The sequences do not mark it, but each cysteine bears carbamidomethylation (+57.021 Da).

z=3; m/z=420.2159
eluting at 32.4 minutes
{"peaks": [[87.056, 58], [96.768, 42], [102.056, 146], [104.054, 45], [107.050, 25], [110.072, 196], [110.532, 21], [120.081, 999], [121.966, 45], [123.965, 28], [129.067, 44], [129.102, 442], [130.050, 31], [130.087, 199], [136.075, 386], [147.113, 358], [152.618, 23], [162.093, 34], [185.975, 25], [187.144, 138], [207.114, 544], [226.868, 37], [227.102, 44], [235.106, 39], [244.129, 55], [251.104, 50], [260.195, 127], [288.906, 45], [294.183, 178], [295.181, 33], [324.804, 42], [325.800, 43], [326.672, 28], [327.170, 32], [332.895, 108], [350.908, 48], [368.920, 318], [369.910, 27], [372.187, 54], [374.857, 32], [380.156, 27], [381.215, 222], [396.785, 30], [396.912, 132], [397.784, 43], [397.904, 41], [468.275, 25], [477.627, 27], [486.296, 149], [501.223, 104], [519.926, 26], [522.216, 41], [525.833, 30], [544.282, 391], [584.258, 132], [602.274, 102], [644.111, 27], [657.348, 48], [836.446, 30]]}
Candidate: KDGAETLYSFK (99%)
Formula: C57H87N13O19
Error: +1.4 ppm
Cleavages seen: 8 of 10
Order not shown by the fragments: K1-D2, G3-A4
Assignments: 120.081 = imm(F) | 207.114 = internal SF-CO | 129.102 = y1-H2O | 544.282 = y4 | 136.075 = imm(Y) | 147.113 = y1 | 381.215 = y3 | 130.087 = y1-NH3 | 294.183 = y2 | 102.056 = imm(E) | 584.258 = b6-H2O | 501.223 = b5 | 602.274 = b6 | 244.129 = b2 | 372.187 = b4 | 251.104 = internal YS | 657.348 = y5 | 129.067 = internal GA | 227.102 = b2-NH3 | 235.106 = internal SF

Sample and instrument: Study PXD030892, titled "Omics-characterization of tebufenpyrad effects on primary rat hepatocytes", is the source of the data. The biological source of the sample is Rattus norvegicus. Sample details: treatment: vehicle (DMSO); dose: 0 µM (1% DMSO); time: 24 h. The protease here was trypsin. Run on Q Exactive.